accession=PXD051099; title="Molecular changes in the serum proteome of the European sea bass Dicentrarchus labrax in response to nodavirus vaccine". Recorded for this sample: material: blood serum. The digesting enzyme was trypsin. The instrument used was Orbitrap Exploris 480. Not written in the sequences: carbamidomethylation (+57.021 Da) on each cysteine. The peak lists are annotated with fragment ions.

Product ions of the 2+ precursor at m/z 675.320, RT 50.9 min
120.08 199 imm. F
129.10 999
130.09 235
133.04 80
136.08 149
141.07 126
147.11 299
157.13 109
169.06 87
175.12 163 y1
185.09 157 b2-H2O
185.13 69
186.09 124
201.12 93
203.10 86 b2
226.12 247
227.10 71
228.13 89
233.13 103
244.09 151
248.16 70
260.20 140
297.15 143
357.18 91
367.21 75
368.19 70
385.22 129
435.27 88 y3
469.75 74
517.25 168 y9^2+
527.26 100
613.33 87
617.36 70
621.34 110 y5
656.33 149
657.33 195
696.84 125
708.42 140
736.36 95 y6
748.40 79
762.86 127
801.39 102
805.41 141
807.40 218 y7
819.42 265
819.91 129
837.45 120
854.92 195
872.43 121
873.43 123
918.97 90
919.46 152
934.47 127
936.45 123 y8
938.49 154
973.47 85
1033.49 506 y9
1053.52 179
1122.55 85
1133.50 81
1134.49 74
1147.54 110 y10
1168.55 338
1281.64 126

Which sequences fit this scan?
{"TTNPEADADLFR": 0.99}

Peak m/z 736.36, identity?
The peak at m/z 736.36 belongs to y6, i.e. the last 6 residues (DADLFR), charge 1+.

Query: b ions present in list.
b2.

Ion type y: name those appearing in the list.
y1, y3, y5, y6, y7, y8, y9 and y10.